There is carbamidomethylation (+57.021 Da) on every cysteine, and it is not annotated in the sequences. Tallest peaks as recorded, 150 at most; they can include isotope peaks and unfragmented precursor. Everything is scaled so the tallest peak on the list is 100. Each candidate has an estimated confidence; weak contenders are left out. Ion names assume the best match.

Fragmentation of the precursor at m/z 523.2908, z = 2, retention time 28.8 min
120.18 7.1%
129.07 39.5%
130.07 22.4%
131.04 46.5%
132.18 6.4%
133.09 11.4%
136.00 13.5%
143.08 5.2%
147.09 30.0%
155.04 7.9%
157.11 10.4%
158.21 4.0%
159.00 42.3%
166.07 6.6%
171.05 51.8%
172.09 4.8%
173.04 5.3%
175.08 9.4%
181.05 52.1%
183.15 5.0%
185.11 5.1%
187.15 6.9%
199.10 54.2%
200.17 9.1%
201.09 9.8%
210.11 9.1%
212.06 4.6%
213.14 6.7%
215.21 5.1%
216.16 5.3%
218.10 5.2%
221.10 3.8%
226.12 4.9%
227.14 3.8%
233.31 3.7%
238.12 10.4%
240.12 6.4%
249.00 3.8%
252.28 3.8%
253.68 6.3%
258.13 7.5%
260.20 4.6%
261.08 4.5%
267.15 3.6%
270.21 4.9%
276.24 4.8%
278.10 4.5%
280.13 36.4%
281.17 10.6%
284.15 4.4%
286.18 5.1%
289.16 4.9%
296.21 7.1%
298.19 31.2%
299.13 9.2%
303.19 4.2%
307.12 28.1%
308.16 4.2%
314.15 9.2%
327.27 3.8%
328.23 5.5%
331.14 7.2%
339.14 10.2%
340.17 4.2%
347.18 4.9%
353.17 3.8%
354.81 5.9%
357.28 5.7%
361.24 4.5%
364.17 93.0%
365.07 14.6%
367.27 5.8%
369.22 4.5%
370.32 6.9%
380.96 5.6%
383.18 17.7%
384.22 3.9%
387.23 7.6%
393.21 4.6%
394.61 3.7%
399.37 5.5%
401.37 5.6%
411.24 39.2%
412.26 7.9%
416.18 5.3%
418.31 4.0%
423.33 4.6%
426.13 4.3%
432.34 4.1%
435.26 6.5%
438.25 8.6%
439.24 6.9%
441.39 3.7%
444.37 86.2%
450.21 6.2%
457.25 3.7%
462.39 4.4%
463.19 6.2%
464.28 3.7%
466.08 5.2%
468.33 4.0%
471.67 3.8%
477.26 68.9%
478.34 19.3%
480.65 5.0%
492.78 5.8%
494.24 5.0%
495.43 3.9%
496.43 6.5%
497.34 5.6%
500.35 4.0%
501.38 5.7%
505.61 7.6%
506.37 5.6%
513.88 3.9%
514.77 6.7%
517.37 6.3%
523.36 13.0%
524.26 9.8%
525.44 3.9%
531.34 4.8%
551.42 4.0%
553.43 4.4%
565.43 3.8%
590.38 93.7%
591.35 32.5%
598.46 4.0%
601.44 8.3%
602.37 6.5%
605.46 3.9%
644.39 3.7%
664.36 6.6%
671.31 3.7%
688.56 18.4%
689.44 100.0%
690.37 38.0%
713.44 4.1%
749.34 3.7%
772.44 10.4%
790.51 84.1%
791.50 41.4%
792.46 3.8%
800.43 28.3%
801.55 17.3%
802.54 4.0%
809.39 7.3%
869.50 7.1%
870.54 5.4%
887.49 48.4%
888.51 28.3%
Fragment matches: 129.07 (y1-H2O), 131.04 (a2), 147.09 (y1), 159.00 (b2), 238.12 (b3-H2O), 289.16 (y2-H2O), 307.12 (y2), 339.14 (b4-H2O), 347.18 (y3-NH3), 357.28 (b4), 364.17 (y3), 365.07 (y3 iso1), 438.25 (b5-H2O), 444.37 (y8²⁺), 477.26 (y4), 478.34 (y4 iso1), 590.38 (y5), 591.35 (y5 iso1), 664.36 (b7-H2O), 689.44 (y6), 690.37 (y6 iso1), 772.44 (y7-H2O), 790.51 (y7), 791.50 (y7 iso1), 869.50 (y8-H2O), 887.49 (y8), 888.51 (y8 iso1)
Assignment: GTPTVLIGCK
Est. probability: 0.99
Modifications: only the fixed ones; Theoretical neutral mass: 1044.5638 Da; Bonds covered: 8 of 9; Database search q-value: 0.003; Neutral mass: 1044.567 Da; Stretches of unproven order: G1-T2

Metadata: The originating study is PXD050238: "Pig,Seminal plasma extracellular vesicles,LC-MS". Sampled organism(s): Sus scrofa domesticus. Sample conditions: strain: Yorkshire; material: seminal plasma extracellular vesicles; extract: ultracentrifugation-isolated vesicles, urea lysis, FASP trypsin digest. Peptides were produced with trypsin as the protease. Instrument = Orbitrap Fusion; fragmentation = HCD. Fragments were measured at unit resolution, so match them within 0.5 m/z.